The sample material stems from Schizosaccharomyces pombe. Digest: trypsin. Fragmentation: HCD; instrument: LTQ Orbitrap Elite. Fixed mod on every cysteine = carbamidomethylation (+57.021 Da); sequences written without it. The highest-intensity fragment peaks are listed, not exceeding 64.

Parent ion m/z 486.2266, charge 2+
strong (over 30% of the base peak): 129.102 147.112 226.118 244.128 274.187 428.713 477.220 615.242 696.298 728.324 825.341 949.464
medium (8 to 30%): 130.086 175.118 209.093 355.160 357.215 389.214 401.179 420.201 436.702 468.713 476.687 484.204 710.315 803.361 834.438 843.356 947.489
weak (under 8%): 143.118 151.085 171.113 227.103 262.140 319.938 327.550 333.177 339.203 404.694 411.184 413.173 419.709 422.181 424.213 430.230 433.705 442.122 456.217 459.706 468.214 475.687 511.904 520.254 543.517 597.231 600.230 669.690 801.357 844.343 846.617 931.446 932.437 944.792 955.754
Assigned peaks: {"147.112": "y1 +K", "262.140": "y2 +D", "333.177": "y3 +A", "484.204": "y4 +E(+21.98)", "615.242": "y5 +M", "728.324": "y6 +I", "428.713": "y7^2+ +K", "244.128": "b2 +DK", "357.215": "b3 +I", "710.315": "b6 +ME(+21.98)A", "825.341": "b7 +D", "413.173": "b7^2+", "129.102": "y1-H2O", "130.086": "y1-NH3", "597.231": "y5-H2O", "419.709": "y7-H2O^2+", "420.201": "y7-NH3^2+", "226.118": "b2-H2O", "227.103": "b2-NH3", "339.203": "b3-H2O", "477.220": "precursor-H2O^2+"}
Peptide candidates:
1. DKIMEADK, carrying a sodium ion in place of a proton (+21.982 Da) at an undetermined site | fairly high, 90%
Source protein: Pre-mRNA-splicing factor ATP-dependent RNA helicase-like protein cdc28 (cdc28, Q10752)
Position in protein: 878-885
Organism: Schizosaccharomyces pombe
Measured neutral mass: 970.439 Da